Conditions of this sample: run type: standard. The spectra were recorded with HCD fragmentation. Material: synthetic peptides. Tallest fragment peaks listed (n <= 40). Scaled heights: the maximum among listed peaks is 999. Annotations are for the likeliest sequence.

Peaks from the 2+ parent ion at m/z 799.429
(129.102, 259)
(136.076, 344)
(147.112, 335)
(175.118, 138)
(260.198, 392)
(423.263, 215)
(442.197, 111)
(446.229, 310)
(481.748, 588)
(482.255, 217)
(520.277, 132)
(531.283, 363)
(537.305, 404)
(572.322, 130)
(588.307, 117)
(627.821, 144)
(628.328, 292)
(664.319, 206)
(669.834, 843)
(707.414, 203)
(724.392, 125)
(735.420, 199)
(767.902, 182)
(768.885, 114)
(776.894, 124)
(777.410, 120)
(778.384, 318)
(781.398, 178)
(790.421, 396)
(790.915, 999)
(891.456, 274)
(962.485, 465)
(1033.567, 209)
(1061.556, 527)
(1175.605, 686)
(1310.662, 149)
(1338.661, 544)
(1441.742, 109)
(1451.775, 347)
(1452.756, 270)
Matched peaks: 147.112: y1 +K, 260.198: y2 +L, 423.263: y3 +Y, 537.305: y4 +N, 707.414: y6 +AV, 1441.742: y12, 664.319: b5, 891.456: b7 +NI, 446.229: b7++, 962.485: b8 +A, 481.748: b8++, 1061.556: b9 +V, 531.283: b9++, 1175.605: b10 +N, 588.307: b10++, 1338.661: b11 +Y, 669.834: b11++, 1451.775: b12 +L, 129.102: y1-H2O, 520.277: y4-NH3, 1310.662: y11-NH3, 1033.567: a9, 790.421: precursor-H2O++, 790.915: precursor-NH3++, 136.076: immonium Y
Best candidate: RNMYVNIAVNYLK
Certainty: confident, 99%
Calculated mass: 1596.8446 Da
Measured neutral mass: 1596.843 Da